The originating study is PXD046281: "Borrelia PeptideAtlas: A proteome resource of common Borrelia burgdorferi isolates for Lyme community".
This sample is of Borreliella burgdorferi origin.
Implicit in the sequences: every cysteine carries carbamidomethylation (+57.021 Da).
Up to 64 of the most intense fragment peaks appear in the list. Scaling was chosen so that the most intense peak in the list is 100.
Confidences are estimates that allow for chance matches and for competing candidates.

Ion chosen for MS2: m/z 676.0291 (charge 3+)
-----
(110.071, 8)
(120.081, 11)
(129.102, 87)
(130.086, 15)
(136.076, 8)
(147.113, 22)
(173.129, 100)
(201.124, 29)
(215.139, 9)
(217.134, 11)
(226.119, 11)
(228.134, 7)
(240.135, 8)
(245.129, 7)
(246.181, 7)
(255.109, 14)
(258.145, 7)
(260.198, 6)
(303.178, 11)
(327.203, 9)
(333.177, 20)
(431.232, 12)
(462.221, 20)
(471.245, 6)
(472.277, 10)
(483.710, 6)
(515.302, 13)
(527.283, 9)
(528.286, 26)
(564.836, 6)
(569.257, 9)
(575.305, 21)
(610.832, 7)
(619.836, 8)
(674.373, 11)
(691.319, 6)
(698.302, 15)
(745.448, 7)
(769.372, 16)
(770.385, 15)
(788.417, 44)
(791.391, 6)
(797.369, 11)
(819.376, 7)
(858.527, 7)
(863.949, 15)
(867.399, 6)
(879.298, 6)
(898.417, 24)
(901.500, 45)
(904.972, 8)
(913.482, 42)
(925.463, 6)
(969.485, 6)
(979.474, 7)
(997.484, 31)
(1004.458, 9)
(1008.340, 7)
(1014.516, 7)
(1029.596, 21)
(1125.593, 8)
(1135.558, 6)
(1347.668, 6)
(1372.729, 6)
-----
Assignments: none
Putative peptide: unassigned